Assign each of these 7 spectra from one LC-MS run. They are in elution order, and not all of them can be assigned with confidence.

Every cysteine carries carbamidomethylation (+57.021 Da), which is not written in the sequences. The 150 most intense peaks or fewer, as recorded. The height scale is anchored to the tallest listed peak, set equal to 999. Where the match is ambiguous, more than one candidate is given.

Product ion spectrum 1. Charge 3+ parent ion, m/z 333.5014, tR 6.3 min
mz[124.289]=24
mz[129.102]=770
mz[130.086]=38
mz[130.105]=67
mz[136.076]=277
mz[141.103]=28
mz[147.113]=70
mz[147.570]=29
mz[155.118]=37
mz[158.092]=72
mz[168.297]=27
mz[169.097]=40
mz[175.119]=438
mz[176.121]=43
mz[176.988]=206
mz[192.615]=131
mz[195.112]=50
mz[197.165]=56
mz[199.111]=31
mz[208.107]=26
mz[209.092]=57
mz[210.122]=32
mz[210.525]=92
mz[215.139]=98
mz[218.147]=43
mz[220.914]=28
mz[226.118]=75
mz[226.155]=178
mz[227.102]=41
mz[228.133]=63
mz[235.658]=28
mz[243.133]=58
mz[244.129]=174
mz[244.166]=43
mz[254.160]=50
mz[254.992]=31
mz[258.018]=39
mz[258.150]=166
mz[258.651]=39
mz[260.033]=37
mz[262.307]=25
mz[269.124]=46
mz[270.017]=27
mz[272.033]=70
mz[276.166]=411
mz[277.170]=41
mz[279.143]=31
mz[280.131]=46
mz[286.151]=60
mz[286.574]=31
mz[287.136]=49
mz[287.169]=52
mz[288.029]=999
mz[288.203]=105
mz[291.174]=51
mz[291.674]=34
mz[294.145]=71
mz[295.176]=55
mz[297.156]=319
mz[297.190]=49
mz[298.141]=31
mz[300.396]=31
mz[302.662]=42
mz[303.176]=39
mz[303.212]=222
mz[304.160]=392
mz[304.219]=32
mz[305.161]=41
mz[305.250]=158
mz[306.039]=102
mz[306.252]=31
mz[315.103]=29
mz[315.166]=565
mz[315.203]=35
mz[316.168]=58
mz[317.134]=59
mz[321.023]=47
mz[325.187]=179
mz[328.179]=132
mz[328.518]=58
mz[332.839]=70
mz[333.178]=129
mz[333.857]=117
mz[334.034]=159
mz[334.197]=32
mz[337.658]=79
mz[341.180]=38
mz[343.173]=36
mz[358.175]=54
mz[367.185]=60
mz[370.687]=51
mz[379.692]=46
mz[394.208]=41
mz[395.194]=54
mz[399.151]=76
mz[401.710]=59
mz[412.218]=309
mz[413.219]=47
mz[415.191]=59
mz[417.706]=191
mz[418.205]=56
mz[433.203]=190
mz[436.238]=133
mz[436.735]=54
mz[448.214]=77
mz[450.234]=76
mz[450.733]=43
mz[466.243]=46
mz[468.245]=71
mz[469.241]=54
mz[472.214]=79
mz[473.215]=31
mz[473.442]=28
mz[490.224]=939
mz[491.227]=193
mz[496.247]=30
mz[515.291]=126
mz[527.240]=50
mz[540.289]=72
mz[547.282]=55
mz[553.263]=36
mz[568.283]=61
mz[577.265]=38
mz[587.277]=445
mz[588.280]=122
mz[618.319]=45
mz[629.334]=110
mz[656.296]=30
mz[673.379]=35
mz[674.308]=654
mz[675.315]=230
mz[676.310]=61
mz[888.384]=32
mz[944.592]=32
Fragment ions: 175.119: y1 +R, 304.160: y2 +E, 433.203: y3 +E, 490.224: y4 +G, 587.277: y5 +P, 294.145: y5 2+, 244.129: b2 +DK, 315.166: b3 +A, 412.218: b4 +P, 158.092: y1-NH3, 286.151: y2-H2O, 287.136: y2-NH3, 415.191: y3-H2O, 472.214: y4-H2O, 226.118: b2-H2O, 227.102: b2-NH3, 297.156: b3-H2O, 298.141: b3-NH3, 394.208: b4-H2O, 395.194: b4-NH3, 287.169: a3, 297.190: int KAP, 176.121: y1 iso1, 305.161: y2 iso1, 316.168: b3 iso1, 413.219: b4 iso1, 473.215: y4-H2O iso1, 491.227: y4 iso1, 588.280: y5 iso1
Likeliest peptide: DKAPPGEER (near certain, 98%)
Precursor mass error: -0.5 ppm; Backbone bonds with an ion: 7 of 8; Order taken from the database: D1-K2

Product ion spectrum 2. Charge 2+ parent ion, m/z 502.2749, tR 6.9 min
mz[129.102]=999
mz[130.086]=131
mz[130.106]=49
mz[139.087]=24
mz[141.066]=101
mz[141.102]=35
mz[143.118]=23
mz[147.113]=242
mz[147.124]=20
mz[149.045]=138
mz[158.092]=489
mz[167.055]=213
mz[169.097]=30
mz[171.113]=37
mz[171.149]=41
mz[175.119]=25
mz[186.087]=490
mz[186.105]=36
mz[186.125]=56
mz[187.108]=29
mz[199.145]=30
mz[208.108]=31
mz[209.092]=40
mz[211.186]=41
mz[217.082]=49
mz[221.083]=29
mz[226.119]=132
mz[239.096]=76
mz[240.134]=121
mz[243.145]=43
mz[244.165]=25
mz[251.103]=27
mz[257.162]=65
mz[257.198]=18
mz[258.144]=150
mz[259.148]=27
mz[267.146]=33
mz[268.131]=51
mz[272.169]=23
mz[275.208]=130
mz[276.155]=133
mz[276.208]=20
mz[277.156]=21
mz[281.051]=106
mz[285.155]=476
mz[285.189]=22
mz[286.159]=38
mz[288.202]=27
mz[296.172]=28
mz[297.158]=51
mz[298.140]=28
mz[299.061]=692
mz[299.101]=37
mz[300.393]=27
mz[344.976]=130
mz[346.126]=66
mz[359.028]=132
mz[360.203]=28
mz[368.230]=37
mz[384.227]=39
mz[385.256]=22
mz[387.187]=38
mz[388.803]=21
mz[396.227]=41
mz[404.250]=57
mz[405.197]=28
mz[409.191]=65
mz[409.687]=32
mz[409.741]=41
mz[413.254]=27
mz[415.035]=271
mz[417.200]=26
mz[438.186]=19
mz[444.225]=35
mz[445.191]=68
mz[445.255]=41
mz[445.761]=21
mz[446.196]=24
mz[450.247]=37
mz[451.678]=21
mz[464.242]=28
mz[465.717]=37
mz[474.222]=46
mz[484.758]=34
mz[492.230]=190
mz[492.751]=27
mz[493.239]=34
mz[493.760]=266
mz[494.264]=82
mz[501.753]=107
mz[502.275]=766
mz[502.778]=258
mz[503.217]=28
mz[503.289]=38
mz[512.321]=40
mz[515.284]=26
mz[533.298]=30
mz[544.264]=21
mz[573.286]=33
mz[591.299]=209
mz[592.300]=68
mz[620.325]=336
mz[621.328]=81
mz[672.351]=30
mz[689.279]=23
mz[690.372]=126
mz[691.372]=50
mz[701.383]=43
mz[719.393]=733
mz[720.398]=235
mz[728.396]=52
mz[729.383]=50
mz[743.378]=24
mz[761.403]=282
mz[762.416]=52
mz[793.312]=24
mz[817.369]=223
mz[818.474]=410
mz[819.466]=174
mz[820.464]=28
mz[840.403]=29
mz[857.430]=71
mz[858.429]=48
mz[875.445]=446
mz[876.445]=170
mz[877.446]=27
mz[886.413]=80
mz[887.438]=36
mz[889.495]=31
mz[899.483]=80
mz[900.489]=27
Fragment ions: none
Likeliest peptide: no reliable match

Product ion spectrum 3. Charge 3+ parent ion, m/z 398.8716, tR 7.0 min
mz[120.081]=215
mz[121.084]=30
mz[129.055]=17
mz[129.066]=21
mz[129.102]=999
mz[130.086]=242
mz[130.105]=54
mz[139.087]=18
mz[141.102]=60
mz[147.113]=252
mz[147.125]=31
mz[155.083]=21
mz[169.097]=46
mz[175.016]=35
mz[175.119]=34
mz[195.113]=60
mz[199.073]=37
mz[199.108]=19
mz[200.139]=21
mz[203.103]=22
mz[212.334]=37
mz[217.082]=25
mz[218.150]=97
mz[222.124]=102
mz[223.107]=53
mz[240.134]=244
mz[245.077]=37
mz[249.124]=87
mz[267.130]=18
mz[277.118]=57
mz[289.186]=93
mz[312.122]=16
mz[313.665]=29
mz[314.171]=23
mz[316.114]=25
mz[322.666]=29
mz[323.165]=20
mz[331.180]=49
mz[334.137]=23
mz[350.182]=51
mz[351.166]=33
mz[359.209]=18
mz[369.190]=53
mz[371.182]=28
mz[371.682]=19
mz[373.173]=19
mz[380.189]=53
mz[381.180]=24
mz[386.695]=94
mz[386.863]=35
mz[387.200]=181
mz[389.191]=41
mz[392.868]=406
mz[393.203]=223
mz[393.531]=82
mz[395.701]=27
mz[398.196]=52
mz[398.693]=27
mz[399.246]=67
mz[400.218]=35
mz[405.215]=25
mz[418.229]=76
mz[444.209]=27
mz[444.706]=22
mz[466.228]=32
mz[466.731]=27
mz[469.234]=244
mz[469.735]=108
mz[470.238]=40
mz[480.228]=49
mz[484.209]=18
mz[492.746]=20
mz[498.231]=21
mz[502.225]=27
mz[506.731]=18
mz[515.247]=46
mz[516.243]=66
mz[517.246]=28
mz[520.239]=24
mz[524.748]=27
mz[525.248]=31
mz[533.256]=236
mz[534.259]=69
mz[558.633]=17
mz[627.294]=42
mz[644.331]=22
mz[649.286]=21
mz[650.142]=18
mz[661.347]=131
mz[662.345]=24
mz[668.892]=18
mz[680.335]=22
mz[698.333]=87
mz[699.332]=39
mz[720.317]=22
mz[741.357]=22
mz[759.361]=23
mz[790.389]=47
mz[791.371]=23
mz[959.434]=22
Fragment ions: 147.113: y1 +K, 218.150: y2 +A, 289.186: y3 +A, 418.229: y4 +E, 533.256: y5 +D, 267.130: y5 2+, 661.347: y6 +K, 331.180: y6 2+, 790.389: y7 +E, 395.701: y7 2+, 469.234: y8 2+ +F, 405.215: b3 +EKF, 389.191: b6 2+ +EKD, 524.748: b9 2+ +EAA, 129.102: y1-H2O, 130.086: y1-NH3, 200.139: y2-H2O, 400.218: y4-H2O, 515.247: y5-H2O, 322.666: y6-NH3 2+, 386.695: y7-H2O 2+, 240.134: b2-H2O, 387.200: b3-H2O, 516.243: b4-H2O, 644.331: b5-H2O, 759.361: b6-H2O, 380.189: b6-H2O 2+, 959.434: b8-H2O, 480.228: b8-H2O 2+, 392.868: prec-H2O 3+, 217.082: int DE-CO, 245.077: int DE, 249.124: int FE-CO, 277.118: int FE, 316.114: int DEA, 373.173: int EKD, 444.209: int KDEA, 520.239: int FEKD, 120.081: imm(F), 121.084: imm(F) iso1, 130.105: y1-H2O iso1, 323.165: y6-NH3 2+ iso1, 393.203: prec-H2O 3+ iso1, 469.735: y8 2+ iso1, 470.238: y8 2+ iso2, 517.246: b4-H2O iso1, 525.248: b9 2+ iso1, 534.259: y5 iso1, 662.345: y6 iso1
Likeliest peptide: EKFEKDEAAK (near certain, 99%)
Precursor mass error: +0.1 ppm; Backbone bonds with an ion: 8 of 9; Order taken from the database: E1-K2

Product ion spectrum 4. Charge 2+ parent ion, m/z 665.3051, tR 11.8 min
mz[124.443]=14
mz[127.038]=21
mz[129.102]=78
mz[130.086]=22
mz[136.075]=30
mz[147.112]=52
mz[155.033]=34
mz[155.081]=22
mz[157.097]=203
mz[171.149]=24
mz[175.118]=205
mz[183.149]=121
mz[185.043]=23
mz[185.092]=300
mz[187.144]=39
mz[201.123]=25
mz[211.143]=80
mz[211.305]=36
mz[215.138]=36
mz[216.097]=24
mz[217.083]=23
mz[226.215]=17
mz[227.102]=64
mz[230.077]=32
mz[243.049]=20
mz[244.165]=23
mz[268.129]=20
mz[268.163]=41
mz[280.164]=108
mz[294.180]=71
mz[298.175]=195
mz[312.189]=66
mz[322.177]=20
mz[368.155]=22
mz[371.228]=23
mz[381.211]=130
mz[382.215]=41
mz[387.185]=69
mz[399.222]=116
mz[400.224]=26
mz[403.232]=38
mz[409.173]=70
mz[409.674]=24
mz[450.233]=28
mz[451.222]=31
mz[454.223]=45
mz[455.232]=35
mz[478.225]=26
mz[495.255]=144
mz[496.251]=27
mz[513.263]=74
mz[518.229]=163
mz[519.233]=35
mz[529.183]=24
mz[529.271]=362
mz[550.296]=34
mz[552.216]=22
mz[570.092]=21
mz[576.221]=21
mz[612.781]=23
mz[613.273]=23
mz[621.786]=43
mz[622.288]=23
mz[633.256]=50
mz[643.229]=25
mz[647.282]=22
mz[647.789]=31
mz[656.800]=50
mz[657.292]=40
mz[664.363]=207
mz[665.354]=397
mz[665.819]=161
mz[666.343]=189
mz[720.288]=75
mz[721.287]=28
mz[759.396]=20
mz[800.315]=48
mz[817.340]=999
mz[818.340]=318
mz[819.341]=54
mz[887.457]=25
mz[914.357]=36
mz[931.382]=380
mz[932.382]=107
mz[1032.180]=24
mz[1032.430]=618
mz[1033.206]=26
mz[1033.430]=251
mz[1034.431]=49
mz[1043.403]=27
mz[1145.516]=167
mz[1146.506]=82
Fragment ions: 175.118: y1 +R, 518.229: y4 +NND, 633.256: y5 +D, 720.288: y6 +S, 817.340: y7 +P, 409.173: y7 2+, 931.382: y8 +N, 1032.430: y9 +T, 1145.516: y10 +I, 621.786: y11 2+ +P, 185.092: b2 +SP, 298.175: b3 +I, 399.222: b4 +T, 513.263: b5 +N, 800.315: y7-NH3, 914.357: y8-NH3, 612.781: y11-H2O 2+, 613.273: y11-NH3 2+, 280.164: b3-H2O, 381.211: b4-H2O, 495.255: b5-H2O, 157.097: a2, 371.228: a4, 183.149: int PI-CO, 187.144: int IT-CO, 211.143: int PI, 215.138: int IT, 216.097: int TN, 230.077: int DN, 294.180: int PIT-H2O, 312.189: int PIT, 643.229: int PSDNND, 382.215: b4-H2O iso1, 400.224: b4 iso1, 409.674: y7 2+ iso1, 519.233: y4 iso1, 622.288: y11 2+ iso1, 721.287: y6 iso1, 818.340: y7 iso1, 819.341: y7 iso2, 932.382: y8 iso1, 1033.430: y9 iso1, 1034.431: y9 iso2
Likeliest peptide: SPITNPSDNNDR (near certain, 99%)
Precursor mass error: -0.0 ppm; Backbone bonds with an ion: 9 of 11; Order taken from the database: N9-D11

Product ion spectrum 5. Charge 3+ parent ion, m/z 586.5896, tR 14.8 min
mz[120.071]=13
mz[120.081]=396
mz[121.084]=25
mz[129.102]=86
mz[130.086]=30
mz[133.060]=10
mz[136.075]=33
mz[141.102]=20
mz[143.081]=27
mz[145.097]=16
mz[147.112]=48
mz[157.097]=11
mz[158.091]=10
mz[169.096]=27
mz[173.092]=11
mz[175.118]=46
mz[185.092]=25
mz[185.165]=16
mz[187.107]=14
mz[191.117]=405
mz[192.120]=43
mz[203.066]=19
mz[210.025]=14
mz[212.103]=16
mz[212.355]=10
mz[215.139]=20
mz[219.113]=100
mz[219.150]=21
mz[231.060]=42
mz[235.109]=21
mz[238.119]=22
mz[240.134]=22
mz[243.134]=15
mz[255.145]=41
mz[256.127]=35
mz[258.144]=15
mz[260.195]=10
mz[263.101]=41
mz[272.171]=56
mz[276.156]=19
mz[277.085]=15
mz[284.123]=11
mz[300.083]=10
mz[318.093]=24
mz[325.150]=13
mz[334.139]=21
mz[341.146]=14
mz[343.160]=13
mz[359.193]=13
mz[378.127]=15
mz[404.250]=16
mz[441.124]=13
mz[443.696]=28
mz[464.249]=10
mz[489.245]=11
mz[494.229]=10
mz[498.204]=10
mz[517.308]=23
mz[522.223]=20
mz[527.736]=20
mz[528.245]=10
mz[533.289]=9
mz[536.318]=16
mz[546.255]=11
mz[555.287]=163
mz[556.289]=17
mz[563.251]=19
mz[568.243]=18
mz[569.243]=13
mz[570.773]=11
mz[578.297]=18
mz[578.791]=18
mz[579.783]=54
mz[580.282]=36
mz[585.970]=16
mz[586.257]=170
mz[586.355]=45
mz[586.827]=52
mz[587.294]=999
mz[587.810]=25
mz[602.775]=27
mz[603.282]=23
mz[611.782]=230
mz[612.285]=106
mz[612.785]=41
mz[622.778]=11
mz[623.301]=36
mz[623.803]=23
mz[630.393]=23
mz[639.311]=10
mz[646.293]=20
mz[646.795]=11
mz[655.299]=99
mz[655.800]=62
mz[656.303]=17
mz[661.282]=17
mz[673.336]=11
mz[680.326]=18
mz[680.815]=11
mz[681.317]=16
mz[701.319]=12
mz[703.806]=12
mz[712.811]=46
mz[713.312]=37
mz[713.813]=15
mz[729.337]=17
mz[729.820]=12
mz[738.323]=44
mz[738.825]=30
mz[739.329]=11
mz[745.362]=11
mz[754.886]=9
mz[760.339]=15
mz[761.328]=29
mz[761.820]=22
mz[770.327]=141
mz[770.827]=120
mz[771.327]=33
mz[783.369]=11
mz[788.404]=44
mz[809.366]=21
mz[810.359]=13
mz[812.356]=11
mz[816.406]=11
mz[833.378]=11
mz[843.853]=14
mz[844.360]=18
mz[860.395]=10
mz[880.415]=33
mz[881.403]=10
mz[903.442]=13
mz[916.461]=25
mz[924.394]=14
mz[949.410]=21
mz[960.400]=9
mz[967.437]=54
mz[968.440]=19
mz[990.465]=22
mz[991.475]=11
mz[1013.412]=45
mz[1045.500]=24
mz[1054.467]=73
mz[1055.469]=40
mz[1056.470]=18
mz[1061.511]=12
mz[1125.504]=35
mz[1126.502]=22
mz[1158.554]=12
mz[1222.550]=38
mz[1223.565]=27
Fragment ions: 147.112: y1 +K, 276.156: y2 +E, 404.250: y3 +K, 533.289: y4 +E, 680.326: y5 +M[+15.9949], 809.366: y6 +E, 880.415: y7 +A, 967.437: y8 +S, 1054.467: y9 +S, 527.736: y9 2+, 1125.504: y10 +A, 563.251: y10 2+, 1222.550: y11 +P, 611.782: y11 2+, 655.299: y12 2+ +S, 712.811: y13 2+ +D, 770.327: y14 2+ +D, 843.853: y15 2+ +F, 219.113: b2 +AF, 334.139: b3 +D, 129.102: y1-H2O, 130.086: y1-NH3, 258.144: y2-H2O, 816.406: y7-CH4SO, 903.442: y8-CH4SO, 990.465: y9-CH4SO, 1061.511: y10-CH4SO, 1158.554: y11-CH4SO, 579.783: y11-CH4SO 2+, 602.775: y11-H2O 2+, 623.301: y12-CH4SO 2+, 646.293: y12-H2O 2+, 680.815: y13-CH4SO 2+, 703.806: y13-H2O 2+, 738.323: y14-CH4SO 2+, 761.328: y14-H2O 2+, 761.820: y14-NH3 2+, 191.117: a2, 141.102: int PA-CO, 157.097: int SP-CO, 169.096: int PA, 185.092: int SP, 203.066: int DS, 231.060: int DD, 235.109: int FD-CO, 238.119: int SPA-H2O, 256.127: int SPA, 263.101: int FD, 277.085: int EM[+15.9949], 300.083: int DDS-H2O, 318.093: int DDS, 343.160: int SPAS, 378.127: int FDD, 120.081: imm(F), 121.084: imm(F) iso1, 192.120: a2 iso1, 580.282: y11-CH4SO 2+ iso1, 612.285: y11 2+ iso1, 612.785: y11 2+ iso2, 623.803: y12-CH4SO 2+ iso1, 646.795: y12-H2O 2+ iso1, 655.800: y12 2+ iso1, 656.303: y12 2+ iso2, 681.317: y13-CH4SO 2+ iso1, 713.312: y13 2+ iso1, 713.813: y13 2+ iso2, 738.825: y14-CH4SO 2+ iso1, 739.329: y14-CH4SO 2+ iso2, 770.827: y14 2+ iso1, 771.327: y14 2+ iso2, 844.360: y15 2+ iso1, 968.440: y8 iso1, 991.475: y9-CH4SO iso1, 1055.469: y9 iso1, 1056.470: y9 iso2, 1126.502: y10 iso1
Likeliest peptide: AFDDSPASSAEM[+15.9949]EKEK (near certain, 99%)
Precursor mass error: +0.5 ppm; Backbone bonds with an ion: 15 of 15; Order taken from the database: none

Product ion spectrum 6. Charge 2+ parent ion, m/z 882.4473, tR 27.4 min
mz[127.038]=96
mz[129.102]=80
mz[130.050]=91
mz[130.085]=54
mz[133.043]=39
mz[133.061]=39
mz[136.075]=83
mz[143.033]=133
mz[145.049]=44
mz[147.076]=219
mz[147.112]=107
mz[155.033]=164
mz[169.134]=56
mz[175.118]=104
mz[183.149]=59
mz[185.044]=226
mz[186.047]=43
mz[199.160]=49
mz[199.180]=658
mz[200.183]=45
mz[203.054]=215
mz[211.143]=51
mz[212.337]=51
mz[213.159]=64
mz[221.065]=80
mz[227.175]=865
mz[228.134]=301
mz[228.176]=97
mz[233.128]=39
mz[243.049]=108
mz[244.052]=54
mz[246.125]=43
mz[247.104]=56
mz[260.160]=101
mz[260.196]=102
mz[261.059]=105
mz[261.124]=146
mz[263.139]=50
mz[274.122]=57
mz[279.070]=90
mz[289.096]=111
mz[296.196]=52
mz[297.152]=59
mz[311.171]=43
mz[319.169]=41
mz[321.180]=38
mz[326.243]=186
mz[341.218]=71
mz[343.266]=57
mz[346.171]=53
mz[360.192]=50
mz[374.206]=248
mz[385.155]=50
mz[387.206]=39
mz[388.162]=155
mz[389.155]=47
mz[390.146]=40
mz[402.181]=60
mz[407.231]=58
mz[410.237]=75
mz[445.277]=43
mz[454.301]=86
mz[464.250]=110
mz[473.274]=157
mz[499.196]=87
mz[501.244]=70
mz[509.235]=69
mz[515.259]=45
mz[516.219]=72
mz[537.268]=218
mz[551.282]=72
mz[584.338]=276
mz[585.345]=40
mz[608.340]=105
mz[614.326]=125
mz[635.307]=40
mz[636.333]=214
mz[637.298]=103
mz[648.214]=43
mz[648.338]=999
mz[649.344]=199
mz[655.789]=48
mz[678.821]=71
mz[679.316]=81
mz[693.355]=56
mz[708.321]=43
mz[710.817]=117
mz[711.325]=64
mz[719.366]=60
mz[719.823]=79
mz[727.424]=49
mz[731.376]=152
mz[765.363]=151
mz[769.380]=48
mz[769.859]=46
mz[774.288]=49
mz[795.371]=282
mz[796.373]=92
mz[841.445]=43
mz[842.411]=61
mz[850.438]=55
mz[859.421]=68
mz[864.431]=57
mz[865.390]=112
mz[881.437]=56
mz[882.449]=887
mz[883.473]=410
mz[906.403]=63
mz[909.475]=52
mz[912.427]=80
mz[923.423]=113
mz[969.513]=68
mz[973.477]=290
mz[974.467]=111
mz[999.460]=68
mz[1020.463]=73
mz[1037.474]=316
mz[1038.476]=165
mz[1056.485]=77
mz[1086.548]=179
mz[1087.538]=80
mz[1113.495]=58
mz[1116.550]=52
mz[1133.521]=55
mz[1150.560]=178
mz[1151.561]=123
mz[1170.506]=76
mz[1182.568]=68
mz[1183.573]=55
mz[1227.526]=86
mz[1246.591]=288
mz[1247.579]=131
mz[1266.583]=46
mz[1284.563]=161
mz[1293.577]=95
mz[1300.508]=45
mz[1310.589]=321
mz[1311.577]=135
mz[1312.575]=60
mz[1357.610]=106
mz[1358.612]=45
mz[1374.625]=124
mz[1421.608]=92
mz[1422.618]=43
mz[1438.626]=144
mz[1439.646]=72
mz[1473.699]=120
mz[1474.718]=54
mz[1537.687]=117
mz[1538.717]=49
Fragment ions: 147.112: y1 +K, 260.196: y2 +I, 407.231: y3 +M[+15.9949], 464.250: y4 +G, 551.282: y5 +S, 648.338: y6 +P, 795.371: y7 +M[+15.9949], 923.423: y8 +Q, 1037.474: y9 +N, 1150.560: y10 +L, 1310.589: y11 +C, 655.789: y11 2+, 1438.626: y12 +Q, 719.823: y12 2+, 227.175: b2 +II, 326.243: b3 +V, 454.301: b4 +Q, 614.326: b5 +C, 727.424: b6 +L, 841.445: b7 +N, 969.513: b8 +Q, 1116.550: b9 +M[+15.9949], 129.102: y1-H2O, 130.085: y1-NH3, 584.338: y6-CH4SO, 731.376: y7-CH4SO, 906.403: y8-NH3, 973.477: y9-CH4SO, 1133.521: y10-NH3, 1246.591: y11-CH4SO, 1421.608: y12-NH3, 710.817: y12-H2O 2+, 199.180: a2, 850.438: prec-CH4SO 2+, 213.159: int IV, 228.134: int VQ, 246.125: int CL-CO, 261.124: int M[+15.9949]I, 274.122: int CL, 289.096: int QC, 341.218: int IVQ, 388.162: int VQC, 402.181: int QCL, 501.244: int IVQC, 516.219: int QCLN, 133.043: imm(C(cam)), 200.183: a2 iso1, 228.176: b2 iso1, 585.345: y6-CH4SO iso1, 649.344: y6 iso1, 711.325: y12-H2O 2+ iso1, 796.373: y7 iso1, 1038.476: y9 iso1, 1151.561: y10 iso1, 1422.618: y12-NH3 iso1
Likeliest peptide: IIVQCLNQM[+15.9949]PSGM[+15.9949]IK (near certain, 99%)
Precursor mass error: +1.2 ppm; Backbone bonds with an ion: 13 of 14; Order taken from the database: none

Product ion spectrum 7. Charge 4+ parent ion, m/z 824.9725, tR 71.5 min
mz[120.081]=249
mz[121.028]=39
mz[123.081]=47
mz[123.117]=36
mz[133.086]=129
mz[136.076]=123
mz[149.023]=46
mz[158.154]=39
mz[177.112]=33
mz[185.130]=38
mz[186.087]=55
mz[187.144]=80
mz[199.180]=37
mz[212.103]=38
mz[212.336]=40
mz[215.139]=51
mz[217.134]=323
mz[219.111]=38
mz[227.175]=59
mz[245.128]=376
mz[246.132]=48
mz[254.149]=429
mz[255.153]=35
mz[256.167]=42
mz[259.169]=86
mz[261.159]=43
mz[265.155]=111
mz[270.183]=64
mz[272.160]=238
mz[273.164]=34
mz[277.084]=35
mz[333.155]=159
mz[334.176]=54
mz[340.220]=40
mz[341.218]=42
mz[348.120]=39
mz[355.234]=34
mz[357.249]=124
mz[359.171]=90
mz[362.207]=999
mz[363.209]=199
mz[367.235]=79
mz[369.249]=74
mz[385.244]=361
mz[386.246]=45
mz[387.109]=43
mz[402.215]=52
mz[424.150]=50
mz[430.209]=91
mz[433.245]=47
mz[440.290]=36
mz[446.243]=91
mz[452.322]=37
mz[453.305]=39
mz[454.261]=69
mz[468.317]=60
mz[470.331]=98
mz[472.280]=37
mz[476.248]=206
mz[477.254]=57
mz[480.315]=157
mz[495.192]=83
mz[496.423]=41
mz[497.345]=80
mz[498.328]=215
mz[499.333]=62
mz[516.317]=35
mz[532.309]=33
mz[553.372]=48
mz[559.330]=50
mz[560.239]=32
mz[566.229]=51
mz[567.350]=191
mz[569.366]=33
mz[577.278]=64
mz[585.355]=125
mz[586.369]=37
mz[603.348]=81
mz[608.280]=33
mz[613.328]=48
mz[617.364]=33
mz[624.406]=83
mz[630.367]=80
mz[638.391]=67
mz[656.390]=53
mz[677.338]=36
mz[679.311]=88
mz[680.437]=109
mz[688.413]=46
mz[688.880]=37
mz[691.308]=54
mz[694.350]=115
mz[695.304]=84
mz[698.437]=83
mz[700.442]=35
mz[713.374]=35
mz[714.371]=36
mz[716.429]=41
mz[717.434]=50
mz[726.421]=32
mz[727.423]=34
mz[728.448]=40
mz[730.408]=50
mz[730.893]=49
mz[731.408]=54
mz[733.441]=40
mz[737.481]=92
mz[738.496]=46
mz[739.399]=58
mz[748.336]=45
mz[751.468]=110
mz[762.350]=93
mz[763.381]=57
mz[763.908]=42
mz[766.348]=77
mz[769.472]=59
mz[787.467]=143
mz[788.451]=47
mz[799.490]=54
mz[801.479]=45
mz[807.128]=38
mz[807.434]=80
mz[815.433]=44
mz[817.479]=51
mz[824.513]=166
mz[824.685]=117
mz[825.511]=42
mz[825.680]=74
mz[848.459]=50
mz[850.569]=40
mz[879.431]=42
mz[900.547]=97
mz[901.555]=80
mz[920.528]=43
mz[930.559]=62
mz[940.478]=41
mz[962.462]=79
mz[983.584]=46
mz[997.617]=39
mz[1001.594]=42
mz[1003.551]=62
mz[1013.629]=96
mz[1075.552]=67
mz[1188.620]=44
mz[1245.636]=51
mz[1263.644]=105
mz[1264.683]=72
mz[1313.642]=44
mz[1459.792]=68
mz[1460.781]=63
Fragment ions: 265.155: y2 +FV, 362.207: y3 +P, 476.248: y4 +N, 694.350: y6 +FA, 807.434: y7 +L, 920.528: y8 +L, 272.160: b3 +GTL, 385.244: b4 +L, 498.328: b5 +L, 585.355: b6 +S, 698.437: b7 +L, 769.472: b8 +A, 1263.644: b12, 677.338: y6-NH3, 254.149: b3-H2O, 367.235: b4-H2O, 480.315: b5-H2O, 567.350: b6-H2O, 680.437: b7-H2O, 751.468: b8-H2O, 1245.636: b12-H2O, 1459.792: b14-H2O, 357.249: a4, 470.331: a5, 186.087: int AN, 187.144: int TL-CO, 199.180: int LL-CO, 212.103: int NP, 215.139: int TL, 217.134: int PF-CO, 219.111: int AF, 227.175: int LL, 245.128: int PF, 261.159: int LF, 270.183: int GLV, 277.084: int M[+15.9949]E, 333.155: int FAN, 334.176: int IYG, 348.120: int M[+15.9949]EA, 355.234: int VALA, 359.171: int NPF, 369.249: int GLVV, 424.150: int FM[+15.9949]E, 430.209: int FANP, 433.245: int YGLV, 495.192: int AFM[+15.9949]E, 120.081: imm(F), 136.076: imm(Y), 246.132: int PF iso1, 255.153: b3-H2O iso1, 273.164: b3 iso1, 363.209: y3 iso1, 386.246: b4 iso1, 477.254: y4 iso1, 499.333: b5 iso1
Likeliest peptide: GTLLLSLAFM[+15.9949]EALTIYGLVVALALLFANPFV (very likely, 90%)
Precursor mass error: +1.9 ppm; Backbone bonds with an ion: 13 of 30; Order taken from the database: G1-L3, F9-A12, L13-A23, F26-A27, F30-V31

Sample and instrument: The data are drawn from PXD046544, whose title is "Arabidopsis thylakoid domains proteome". Taxon: Arabidopsis thaliana. Sample details: strain: Col-0; genotype: wild type; material: thylakoid stroma lamellae fraction. Digest: trypsin. Acquisition: HCD on Q Exactive.